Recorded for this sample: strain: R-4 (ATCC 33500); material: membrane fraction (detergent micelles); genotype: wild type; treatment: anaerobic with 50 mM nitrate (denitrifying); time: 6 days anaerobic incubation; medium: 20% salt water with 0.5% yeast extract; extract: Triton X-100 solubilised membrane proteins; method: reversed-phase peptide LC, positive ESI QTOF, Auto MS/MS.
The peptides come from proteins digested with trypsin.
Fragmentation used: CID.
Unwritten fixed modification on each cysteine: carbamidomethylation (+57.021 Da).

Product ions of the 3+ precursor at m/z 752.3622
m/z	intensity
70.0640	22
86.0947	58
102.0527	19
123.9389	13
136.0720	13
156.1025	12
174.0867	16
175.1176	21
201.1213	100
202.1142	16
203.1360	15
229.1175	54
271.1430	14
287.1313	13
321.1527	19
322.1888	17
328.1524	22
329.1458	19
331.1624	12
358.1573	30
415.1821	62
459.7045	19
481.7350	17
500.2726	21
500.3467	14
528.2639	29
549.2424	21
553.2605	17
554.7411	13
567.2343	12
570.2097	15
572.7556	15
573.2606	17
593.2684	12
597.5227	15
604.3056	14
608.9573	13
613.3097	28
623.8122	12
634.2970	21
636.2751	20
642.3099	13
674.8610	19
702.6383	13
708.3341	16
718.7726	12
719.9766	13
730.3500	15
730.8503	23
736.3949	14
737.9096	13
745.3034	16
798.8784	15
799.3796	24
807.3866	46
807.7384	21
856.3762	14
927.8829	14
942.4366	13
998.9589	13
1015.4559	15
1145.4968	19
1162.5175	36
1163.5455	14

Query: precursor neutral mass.
Take the m/z, subtract 1.00728, multiply what remains by 3, and you get 2254.065 Da.

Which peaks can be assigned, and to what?
y1 (175.1176) | y2 (322.1888) | y4 (613.3097) | y7 (942.4366) | y8^2+ (553.2605) | y9 (1162.5175) | y12^2+ (730.3500) | y14^2+ (807.3866) | b2 (229.1175) | b3 (358.1573) | b4 (415.1821) | b5 (528.2639) | b6 (642.3099) | y9-NH3 (1145.4968) | y9-H2O^2+ (572.7556) | y9-NH3^2+ (573.2606) | y14-NH3^2+ (798.8784) | a2 (201.1213) | a5 (500.2726) | immonium P (70.0640) | immonium L/I (86.0947) | y12^2+ M+1 (730.8503) | y14-NH3^2+ M+1 (799.3796)

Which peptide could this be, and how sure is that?
DIEGINPGPSIGYNSQQYFR
Confidence in the match: high

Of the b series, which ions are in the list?
b2, b3, b4, b5 and b6.

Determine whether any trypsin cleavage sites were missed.
No.